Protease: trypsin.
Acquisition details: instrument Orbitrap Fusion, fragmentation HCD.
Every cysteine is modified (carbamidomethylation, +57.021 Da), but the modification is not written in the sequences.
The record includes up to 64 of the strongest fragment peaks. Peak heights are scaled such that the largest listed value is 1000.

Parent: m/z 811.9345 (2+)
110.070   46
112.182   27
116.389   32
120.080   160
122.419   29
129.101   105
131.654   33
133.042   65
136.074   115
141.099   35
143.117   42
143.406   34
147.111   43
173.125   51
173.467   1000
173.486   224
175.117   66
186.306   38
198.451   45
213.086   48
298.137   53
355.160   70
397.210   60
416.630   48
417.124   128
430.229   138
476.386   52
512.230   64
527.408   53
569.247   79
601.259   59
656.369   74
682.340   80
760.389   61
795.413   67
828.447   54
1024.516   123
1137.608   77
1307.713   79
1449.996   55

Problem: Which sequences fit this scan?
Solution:
1) ESVGLLTQLLGDYSK, 99%

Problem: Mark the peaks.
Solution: 147.111 -> y1 +K, 397.210 -> y3 +YS, 512.230 -> y4 +D, 569.247 -> y5 +G, 682.340 -> y6 +L, 795.413 -> y7 +L, 1024.516 -> y9 +TQ, 1137.608 -> y10 +L, 1307.713 -> y12 +GL, 828.447 -> b8, 129.101 -> y1-H2O, 298.137 -> b3-H2O, 355.160 -> b4-H2O, 136.074 -> Imm-Y

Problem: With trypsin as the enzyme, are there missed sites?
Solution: The peptide contains none.

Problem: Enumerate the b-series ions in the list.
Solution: b8.